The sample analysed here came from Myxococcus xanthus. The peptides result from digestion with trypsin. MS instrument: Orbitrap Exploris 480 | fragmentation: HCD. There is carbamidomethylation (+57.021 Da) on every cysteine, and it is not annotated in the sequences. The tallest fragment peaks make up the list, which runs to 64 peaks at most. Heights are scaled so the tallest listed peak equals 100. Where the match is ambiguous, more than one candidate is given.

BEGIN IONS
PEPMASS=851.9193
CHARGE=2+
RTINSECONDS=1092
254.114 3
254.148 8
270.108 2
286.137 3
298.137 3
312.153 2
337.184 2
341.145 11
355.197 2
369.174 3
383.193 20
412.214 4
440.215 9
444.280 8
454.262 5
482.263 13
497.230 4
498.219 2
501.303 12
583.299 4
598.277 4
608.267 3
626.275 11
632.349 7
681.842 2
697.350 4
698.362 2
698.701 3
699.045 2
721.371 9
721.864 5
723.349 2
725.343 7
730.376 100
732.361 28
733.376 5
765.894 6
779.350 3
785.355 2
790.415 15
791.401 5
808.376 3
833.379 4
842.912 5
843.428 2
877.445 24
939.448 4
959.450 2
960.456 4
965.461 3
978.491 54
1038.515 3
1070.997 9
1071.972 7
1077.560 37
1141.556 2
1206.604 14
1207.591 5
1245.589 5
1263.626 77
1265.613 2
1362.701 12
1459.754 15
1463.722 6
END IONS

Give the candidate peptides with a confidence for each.
DGAPVGEVTSGTMGPTVK
Certainty: very strong

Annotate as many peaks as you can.
* 254.15 = internal PVG
* 286.14 = internal VGE
* 341.15 = b4
* 355.20 = internal GPTV
* 383.19 = internal PVGE
* 440.22 = b5
* 444.28 = y4
* 482.26 = internal PVGEV
* 497.23 = b6
* 501.30 = y5
* 608.27 = b7-18
* 626.28 = b7
* 632.35 = y6
* 681.84 = y14^2
* 697.35 = a8
* 721.37 = y15-18^2
* 721.86 = y15-17^2
* 725.34 = b8
* 730.38 = y15^2
* 765.89 = y16^2
* 790.42 = y8
* 808.38 = b9-18
* 842.91 = precursor-18^2
* 877.45 = y9
* 978.49 = y10
* 1077.56 = y11
* 1206.60 = y12
* 1263.63 = y13
* 1362.70 = y14
* 1459.75 = y15

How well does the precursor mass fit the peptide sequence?
The theoretical m/z is 851.9195, which gives an error of -0.2 ppm.

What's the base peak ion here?
For m/z 730.376, the assignment is y15^2: the last 15 residues (PVGEVTSGTMGPTVK), charge 2+.